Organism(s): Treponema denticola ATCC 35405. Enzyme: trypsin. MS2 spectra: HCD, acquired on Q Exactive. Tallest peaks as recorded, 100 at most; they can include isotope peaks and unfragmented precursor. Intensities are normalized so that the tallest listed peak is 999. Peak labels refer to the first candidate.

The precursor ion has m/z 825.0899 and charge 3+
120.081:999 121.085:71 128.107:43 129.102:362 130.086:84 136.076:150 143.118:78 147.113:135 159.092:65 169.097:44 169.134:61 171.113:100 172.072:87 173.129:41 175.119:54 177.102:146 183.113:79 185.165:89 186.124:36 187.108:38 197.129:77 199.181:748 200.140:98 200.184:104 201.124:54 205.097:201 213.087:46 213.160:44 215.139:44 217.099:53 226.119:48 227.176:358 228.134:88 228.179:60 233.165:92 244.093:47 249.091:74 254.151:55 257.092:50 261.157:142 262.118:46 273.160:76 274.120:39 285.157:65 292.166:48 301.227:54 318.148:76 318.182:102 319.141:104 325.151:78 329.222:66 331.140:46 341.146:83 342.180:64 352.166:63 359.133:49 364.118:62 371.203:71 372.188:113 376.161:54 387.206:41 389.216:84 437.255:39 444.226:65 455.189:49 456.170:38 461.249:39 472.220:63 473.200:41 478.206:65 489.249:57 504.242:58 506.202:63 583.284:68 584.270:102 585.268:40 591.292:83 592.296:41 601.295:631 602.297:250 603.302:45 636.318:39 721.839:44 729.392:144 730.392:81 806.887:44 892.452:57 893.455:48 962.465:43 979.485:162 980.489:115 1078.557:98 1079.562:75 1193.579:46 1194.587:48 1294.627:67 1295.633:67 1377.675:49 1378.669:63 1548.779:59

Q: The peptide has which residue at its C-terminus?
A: Lysine [K].

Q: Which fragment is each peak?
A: y(1) +K at 147.113, y(2) +N at 261.157, y(3) +Q at 389.216, y(4) +D at 504.242, y(5) +P at 601.295, y(6) +K at 729.392, y(7) +Y at 892.452, y(8) +S at 979.485, y(9) +V at 1078.557, y(10) +D at 1193.579, y(11) +T at 1294.627, b(2) +LL at 227.176, y(1)-H2O at 129.102, y(1)-NH3 at 130.086, y(3)-H2O at 371.203, y(3)-NH3 at 372.188, y(5)-H2O at 583.284, y(5)-NH3 at 584.270, y(8)-NH3 at 962.465, b(13)-H2O at 1377.675, b(13)-NH3 at 1378.669, a(2) at 199.181, int IG-CO at 143.118, int VS-H2O at 169.097, int IG at 171.113, int GN at 172.072, int FG-CO at 177.102, int VS at 187.108, int NI-CO at 200.140, int FG at 205.097, int PD at 213.087, int NI at 228.134, int DQ at 244.093, int M(ox)T at 249.091, int GFG at 262.118, int GNI at 285.157, int YK at 292.166, int GIM(ox) at 318.148, int LFG at 318.182, int FGN at 319.141, int PDQ at 341.146, int GNIG at 342.180, int FGF at 352.166, int M(ox)TD at 364.118, int GFGN at 376.161, int PDQN at 455.189, immonium F at 120.081, immonium Y at 136.076, immonium F isotope at 121.085, a(2) isotope at 200.184, b(2) isotope at 228.179, y(5)-NH3 isotope at 585.268, y(5) isotope at 602.297, y(5) 2nd isotope at 603.302, y(6) isotope at 730.392, y(7) isotope at 893.455, y(8) isotope at 980.489, y(9) isotope at 1079.562, y(10) isotope at 1194.587, y(11) isotope at 1295.633

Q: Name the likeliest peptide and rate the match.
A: LLFGFGNIGIM(ox)TDVSYKPDQNK
ID confidence: confident
Other candidates: none found

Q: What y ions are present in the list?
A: y1, y2, y3, y4, y5, y6, y7, y8, y9, y10 and y11.

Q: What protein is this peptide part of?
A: Outer membrane protein beta-barrel domain-containing protein (TDE_2508, Q73JV3), residues 120 to 141.

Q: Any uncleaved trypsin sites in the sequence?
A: The peptide contains none.